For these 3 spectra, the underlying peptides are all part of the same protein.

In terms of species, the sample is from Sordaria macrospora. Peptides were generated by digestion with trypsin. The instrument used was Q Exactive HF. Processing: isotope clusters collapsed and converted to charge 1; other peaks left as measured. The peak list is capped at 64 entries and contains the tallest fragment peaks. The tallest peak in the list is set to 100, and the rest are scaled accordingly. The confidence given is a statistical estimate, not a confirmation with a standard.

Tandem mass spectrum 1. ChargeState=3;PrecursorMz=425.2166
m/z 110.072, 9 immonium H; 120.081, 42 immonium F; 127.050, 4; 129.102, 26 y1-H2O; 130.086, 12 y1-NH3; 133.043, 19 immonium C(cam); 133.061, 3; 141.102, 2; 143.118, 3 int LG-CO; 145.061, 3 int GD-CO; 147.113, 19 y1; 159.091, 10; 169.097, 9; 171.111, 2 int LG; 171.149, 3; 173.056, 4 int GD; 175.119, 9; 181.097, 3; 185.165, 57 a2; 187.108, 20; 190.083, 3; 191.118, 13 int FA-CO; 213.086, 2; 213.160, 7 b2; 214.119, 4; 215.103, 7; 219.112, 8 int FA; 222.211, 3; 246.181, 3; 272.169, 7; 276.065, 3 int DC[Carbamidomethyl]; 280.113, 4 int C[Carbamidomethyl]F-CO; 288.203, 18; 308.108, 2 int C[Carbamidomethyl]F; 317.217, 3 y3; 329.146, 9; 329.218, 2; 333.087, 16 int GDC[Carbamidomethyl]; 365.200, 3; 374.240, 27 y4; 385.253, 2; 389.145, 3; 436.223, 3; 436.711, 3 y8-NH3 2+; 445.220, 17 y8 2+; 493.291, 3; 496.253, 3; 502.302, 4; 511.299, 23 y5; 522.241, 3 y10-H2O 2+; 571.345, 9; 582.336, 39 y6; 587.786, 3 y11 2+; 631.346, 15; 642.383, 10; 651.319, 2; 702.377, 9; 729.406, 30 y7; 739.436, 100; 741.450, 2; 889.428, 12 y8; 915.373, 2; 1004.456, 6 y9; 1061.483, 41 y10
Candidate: VLGDC[Carbamidomethyl]FAHGGLK (prob. 0.99)

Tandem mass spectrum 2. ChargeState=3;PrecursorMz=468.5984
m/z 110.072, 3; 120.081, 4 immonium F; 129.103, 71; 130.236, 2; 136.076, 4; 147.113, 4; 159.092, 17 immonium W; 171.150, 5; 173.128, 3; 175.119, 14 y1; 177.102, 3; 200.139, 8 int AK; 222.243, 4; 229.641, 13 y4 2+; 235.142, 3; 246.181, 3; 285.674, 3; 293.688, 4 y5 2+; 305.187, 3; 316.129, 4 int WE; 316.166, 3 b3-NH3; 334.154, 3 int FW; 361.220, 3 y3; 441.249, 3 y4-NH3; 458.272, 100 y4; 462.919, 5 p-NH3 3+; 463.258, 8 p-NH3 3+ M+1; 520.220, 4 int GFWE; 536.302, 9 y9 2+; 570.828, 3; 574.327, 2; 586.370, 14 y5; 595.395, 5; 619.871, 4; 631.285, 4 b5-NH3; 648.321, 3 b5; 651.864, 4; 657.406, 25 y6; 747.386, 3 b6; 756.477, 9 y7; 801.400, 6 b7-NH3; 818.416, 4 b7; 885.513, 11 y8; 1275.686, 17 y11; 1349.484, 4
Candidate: KGFWEVAKPSVR (prob. 0.99)

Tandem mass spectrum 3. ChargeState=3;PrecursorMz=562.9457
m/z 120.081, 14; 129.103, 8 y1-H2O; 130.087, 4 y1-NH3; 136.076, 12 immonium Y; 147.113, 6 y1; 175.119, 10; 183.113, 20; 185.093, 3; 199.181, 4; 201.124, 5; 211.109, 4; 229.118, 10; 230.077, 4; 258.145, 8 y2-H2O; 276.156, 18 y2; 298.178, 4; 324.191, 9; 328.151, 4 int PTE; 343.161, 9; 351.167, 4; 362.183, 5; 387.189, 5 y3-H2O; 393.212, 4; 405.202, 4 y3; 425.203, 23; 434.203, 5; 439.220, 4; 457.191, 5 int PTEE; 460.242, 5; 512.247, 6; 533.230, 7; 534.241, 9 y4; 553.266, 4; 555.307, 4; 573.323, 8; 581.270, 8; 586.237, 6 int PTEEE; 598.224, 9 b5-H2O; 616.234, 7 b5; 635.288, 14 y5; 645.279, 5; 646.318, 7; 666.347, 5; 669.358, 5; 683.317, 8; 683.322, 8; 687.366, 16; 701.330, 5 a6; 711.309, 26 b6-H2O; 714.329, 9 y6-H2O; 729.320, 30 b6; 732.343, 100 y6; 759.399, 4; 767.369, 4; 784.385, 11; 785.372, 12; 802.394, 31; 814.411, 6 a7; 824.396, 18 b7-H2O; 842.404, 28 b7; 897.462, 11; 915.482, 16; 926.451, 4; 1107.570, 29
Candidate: EEYHGLILPTEEEK (prob. 0.99)

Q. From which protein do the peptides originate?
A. Peptide transporter PTR2 (SMACR_07567, A0A8S8ZVS7).

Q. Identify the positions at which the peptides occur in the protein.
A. EEYHGLILPTEEEK (45-58), VLGDCFAHGGLK (312-323), KGFWEVAKPSVR (328-339).

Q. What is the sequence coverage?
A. The coverage comes to 38 of 631 residues, or 6%.